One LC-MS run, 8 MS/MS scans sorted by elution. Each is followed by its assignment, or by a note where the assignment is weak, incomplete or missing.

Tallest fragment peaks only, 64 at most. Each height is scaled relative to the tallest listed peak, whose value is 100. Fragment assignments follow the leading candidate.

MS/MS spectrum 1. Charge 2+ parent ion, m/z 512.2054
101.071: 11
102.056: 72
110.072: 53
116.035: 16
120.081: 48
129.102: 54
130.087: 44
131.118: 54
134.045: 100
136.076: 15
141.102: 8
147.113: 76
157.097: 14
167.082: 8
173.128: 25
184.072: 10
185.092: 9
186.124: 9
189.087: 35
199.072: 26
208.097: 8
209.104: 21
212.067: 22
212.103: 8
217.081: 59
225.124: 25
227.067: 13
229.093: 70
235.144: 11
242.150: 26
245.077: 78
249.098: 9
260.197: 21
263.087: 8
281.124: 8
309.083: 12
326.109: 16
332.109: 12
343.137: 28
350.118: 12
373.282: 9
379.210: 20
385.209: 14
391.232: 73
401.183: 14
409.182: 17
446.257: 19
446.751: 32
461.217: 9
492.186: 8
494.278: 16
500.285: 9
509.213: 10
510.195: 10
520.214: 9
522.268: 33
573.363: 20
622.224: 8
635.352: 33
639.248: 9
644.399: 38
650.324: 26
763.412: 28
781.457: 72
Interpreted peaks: 134.05 [y1], 263.09 [y2], 350.12 [y3], 229.09 [b2], 343.14 [b3], 116.04 [y1-H2O], 245.08 [y2-H2O], 332.11 [y3-H2O], 212.07 [b2-NH3], 326.11 [b3-NH3], 509.21 [b5-H2O], 510.20 [b5-NH3], 102.06 [immonium E], 120.08 [immonium F]
Shortlist:
1. NNNPSFSED, 0.98

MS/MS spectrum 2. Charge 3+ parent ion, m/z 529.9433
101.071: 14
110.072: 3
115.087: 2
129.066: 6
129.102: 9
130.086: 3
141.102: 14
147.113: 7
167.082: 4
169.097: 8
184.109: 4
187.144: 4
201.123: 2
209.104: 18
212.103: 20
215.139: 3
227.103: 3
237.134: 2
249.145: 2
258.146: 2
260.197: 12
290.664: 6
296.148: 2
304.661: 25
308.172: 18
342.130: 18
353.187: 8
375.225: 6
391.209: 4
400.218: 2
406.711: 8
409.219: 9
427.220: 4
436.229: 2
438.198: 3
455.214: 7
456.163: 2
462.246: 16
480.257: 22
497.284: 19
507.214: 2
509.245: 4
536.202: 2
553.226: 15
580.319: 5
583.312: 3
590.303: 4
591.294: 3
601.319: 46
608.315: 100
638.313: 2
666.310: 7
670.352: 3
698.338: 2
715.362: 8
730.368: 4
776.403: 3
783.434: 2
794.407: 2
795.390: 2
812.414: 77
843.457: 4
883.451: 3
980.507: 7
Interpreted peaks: 147.11 [y1], 260.20 [y2], 375.23 [y3], 601.32 [y5], 715.36 [y6], 812.41 [y7], 406.71 [y7 2+], 883.45 [y8], 980.51 [y9], 590.30 [y11 2+], 209.10 [b2], 308.17 [b3], 409.22 [b4], 480.26 [b5], 608.32 [b6], 304.66 [b6 2+], 353.19 [b7 2+], 776.40 [b8], 129.10 [y1-H2O], 130.09 [y1-NH3], 583.31 [y5-H2O], 698.34 [y6-NH3], 794.41 [y7-H2O], 795.39 [y7-NH3], 391.21 [b4-H2O], 462.25 [b5-H2O], 591.29 [b6-NH3], 296.15 [b6-NH3 2+], 580.32 [a6], 141.10 [internal PA-CO], 169.10 [internal PA], 184.11 [internal PN-CO], 201.12 [internal VT], 212.10 [internal PN], 227.10 [internal PE], 237.13 [internal HV], 342.13 [internal PED], 400.22 [internal VTAQ], 438.20 [internal PNPE], 455.21 [internal PEDL], 553.23 [internal PNPED], 666.31 [internal PNPEDL], 101.07 [immonium Q], 110.07 [immonium H]
Shortlist:
1. AHVTAQPAPNPEDLK, 0.99

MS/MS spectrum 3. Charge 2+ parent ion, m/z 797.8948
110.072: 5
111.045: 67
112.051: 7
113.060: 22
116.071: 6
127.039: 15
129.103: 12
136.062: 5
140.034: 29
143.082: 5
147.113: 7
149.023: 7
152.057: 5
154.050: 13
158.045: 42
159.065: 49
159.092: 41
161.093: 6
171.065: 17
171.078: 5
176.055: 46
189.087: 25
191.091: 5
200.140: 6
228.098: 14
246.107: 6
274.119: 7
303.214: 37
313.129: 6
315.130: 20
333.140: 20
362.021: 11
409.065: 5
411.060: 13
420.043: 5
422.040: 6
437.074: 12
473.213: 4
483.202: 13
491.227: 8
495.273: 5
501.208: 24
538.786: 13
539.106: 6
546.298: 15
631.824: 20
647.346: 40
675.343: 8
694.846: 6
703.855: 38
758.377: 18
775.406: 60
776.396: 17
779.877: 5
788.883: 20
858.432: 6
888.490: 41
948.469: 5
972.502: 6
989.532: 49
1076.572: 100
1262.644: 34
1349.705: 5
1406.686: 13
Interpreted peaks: 147.11 [y1], 775.41 [y6], 888.49 [y7], 989.53 [y8], 495.27 [y8 2+], 1076.57 [y9], 538.79 [y9 2+], 1262.64 [y10], 631.82 [y10 2+], 675.34 [y11 2+], 1406.69 [y12], 703.86 [y12 2+], 189.09 [b2], 246.11 [b3], 333.14 [b4], 948.47 [b9], 129.10 [y1-H2O], 758.38 [y6-NH3], 972.50 [y8-NH3], 694.85 [y12-H2O 2+], 171.08 [b2-H2O], 228.10 [b3-H2O], 315.13 [b4-H2O], 501.21 [b5-H2O], 161.09 [a2], 788.88 [p-H2O 2+], 274.12 [internal SW], 159.09 [immonium W]
Shortlist:
1. STGSWSTLKT(fo)QDQK, 0.60
2. STGSWSTLK(fo)TQDQK, 0.20
3. another sequence or form, 0.20

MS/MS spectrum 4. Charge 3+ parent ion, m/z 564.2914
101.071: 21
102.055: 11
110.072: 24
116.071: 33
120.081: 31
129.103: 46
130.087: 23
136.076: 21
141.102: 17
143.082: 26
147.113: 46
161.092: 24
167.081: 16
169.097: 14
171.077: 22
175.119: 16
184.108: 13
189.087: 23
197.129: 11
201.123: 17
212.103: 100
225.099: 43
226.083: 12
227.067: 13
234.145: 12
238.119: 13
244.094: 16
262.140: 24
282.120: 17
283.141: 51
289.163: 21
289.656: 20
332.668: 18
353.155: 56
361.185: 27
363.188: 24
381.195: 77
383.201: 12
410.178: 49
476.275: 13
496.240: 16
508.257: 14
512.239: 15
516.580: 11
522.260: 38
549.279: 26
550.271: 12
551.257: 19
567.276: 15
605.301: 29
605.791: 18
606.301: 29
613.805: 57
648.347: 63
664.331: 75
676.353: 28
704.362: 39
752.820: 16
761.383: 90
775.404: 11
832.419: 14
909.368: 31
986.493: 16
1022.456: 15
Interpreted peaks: 147.11 [y1], 496.24 [y3], 567.28 [y4], 664.33 [y5], 332.67 [y5 2+], 761.38 [y6], 381.20 [y6 2+], 832.42 [y7], 522.26 [y9 2+], 225.10 [b2], 353.16 [b3], 549.28 [b5], 648.35 [b6], 129.10 [y1-H2O], 130.09 [y1-NH3], 283.14 [internal PNA], 101.07 [immonium Q], 110.07 [immonium H], 136.08 [immonium Y]
Shortlist:
1. SHQPVVPNAPPAYE(cam)K, 0.75
2. another sequence or form, 0.25

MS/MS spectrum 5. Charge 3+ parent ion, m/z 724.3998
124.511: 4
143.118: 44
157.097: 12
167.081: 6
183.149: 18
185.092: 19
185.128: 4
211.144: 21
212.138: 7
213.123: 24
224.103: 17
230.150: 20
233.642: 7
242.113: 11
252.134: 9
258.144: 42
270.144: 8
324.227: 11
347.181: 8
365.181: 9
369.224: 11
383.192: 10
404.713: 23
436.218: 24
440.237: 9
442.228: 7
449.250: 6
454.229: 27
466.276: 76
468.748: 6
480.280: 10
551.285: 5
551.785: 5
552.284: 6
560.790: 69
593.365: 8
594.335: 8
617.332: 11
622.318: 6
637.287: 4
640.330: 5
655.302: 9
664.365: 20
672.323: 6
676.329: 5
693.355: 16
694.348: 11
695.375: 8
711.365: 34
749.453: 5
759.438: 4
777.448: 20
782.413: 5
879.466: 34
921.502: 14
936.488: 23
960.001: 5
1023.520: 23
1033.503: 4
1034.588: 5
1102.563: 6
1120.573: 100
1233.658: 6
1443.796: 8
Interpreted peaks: 404.71 [y6 2+], 921.50 [y7], 1034.59 [y8], 879.47 [b8], 270.14 [b3-H2O], 1443.80 [b13-H2O]
Shortlist:
1. TSVPFLFSKELIVFQMQR with an M+1 precursor, 0.50
2. another sequence or form, 0.50

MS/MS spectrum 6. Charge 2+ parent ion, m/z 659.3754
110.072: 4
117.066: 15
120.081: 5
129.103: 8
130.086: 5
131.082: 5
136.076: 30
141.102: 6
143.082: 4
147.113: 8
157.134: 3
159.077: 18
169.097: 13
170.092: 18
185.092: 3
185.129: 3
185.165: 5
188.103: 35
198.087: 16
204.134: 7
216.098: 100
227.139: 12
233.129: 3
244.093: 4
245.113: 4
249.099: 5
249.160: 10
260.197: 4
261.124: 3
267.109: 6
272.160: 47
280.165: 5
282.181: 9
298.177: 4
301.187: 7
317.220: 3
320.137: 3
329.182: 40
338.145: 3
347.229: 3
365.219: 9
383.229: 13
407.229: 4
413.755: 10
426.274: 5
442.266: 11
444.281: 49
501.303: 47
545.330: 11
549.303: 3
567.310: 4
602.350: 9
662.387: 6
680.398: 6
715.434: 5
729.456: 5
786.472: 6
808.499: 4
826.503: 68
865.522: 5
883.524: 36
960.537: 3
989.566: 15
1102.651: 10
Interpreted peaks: 147.11 [y1], 260.20 [y2], 347.23 [y3], 444.28 [y4], 545.33 [y5], 729.46 [y7], 826.50 [y8], 413.76 [y8 2+], 989.57 [y9], 1102.65 [y10], 216.10 [b2], 329.18 [b3], 129.10 [y1-H2O], 130.09 [y1-NH3], 426.27 [y4-H2O], 808.50 [y8-H2O], 198.09 [b2-H2O], 117.07 [a1], 188.10 [a2], 301.19 [a3], 141.10 [internal PA-CO], 157.13 [internal AL-CO], 169.10 [internal PA], 185.09 [internal PS], 185.13 [internal AL], 233.13 [internal YP-CO], 261.12 [internal YP], 280.17 [internal PSI-H2O], 282.18 [internal PAL], 298.18 [internal PSI], 383.23 [internal PALT], 567.31 [internal PALTPS], 136.08 [immonium Y]
Shortlist:
1. (cam)-SALYPALTPSIK, 0.75
2. another sequence or form, 0.25

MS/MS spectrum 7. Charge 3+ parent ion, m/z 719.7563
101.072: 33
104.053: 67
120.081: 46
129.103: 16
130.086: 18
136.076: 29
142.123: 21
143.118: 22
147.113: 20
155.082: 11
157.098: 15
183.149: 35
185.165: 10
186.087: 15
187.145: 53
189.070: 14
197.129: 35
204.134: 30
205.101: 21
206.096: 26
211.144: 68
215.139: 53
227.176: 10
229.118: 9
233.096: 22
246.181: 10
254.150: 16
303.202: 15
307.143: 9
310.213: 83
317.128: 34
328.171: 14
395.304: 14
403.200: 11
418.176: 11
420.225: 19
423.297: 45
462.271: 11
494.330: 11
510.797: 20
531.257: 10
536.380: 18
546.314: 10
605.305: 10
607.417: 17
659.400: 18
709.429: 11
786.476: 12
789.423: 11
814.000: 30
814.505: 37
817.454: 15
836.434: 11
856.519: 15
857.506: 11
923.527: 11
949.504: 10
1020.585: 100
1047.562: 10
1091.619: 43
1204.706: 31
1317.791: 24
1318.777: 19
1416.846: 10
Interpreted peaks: 147.11 [y1], 246.18 [y2], 786.48 [y7], 923.53 [y8], 462.27 [y8 2+], 1020.59 [y9], 510.80 [y9 2+], 1091.62 [y10], 546.31 [y10 2+], 1204.71 [y11], 1317.79 [y12], 659.40 [y12 2+], 1416.85 [y13], 814.00 [y15 2+], 215.14 [b2], 403.20 [b4], 531.26 [b5], 129.10 [y1-H2O], 130.09 [y1-NH3], 197.13 [b2-H2O], 328.17 [b3-H2O], 187.15 [a2], 183.15 [internal PL-CO], 186.09 [internal GQ], 189.07 [internal MG], 205.10 [internal TM-CO], 211.14 [internal PL], 227.18 [internal IL], 233.10 [internal TM], 310.21 [internal PLV], 317.13 [internal MGQ], 418.18 [internal TMGQ], 423.30 [internal PLVI], 536.38 [internal PLVIL], 607.42 [internal PLVILA], 101.07 [immonium Q], 104.05 [immonium M], 814.51 [y15 2+ 13C]
Shortlist:
1. LTMGQPLVILAPHAVE(cam)ALVK, 0.55
2. LTMGQPLVILAPH(cam)AVEALVK, 0.10
3. another sequence or form, 0.35

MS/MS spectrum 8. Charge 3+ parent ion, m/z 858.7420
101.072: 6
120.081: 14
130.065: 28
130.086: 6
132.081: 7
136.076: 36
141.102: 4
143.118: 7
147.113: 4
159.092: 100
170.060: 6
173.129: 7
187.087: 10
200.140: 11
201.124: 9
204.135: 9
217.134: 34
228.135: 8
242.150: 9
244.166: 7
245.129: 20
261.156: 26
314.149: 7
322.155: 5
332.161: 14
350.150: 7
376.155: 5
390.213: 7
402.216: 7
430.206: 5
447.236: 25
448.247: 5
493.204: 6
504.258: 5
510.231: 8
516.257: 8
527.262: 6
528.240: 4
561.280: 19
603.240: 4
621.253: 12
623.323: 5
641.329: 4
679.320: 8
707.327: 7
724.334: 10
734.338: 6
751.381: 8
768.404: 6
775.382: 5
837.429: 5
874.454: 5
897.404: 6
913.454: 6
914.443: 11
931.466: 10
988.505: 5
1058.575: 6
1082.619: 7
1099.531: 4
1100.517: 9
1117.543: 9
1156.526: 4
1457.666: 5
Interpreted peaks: 261.16 [y2], 447.24 [y3], 561.28 [y4], 837.43 [y6], 1457.67 [y12], 228.14 [b3], 527.26 [b6], 768.40 [b8], 931.47 [b9], 1117.54 [b10], 430.21 [y3-NH3], 510.23 [b6-NH3], 623.32 [b7-NH3], 751.38 [b8-NH3], 913.45 [b9-H2O], 914.44 [b9-NH3], 1099.53 [b10-H2O], 1100.52 [b10-NH3], 143.12 [a2], 200.14 [a3], 217.13 [internal PF-CO], 242.15 [internal QL], 245.13 [internal PF], 314.15 [internal PFS-H2O], 322.16 [internal YW-CO], 332.16 [internal PFS], 350.15 [internal YW], 621.25 [internal PFSSSD], 101.07 [immonium Q], 120.08 [immonium F], 136.08 [immonium Y], 159.09 [immonium W]
Shortlist:
1. LGGNGQLQYWPFSSSDLYNWKN, 0.90

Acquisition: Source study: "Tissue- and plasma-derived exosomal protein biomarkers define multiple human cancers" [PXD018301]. Species listed for the study: Homo sapiens and Mus musculus. Recorded for this sample: strain: AsPC-1 (pancreatic cancer cell line); material: exosomes from cell culture supernatant; extract: sequential ultracentrifugation, tryptic digest. Enzymatic digestion was performed using trypsin. The fragments were produced by HCD.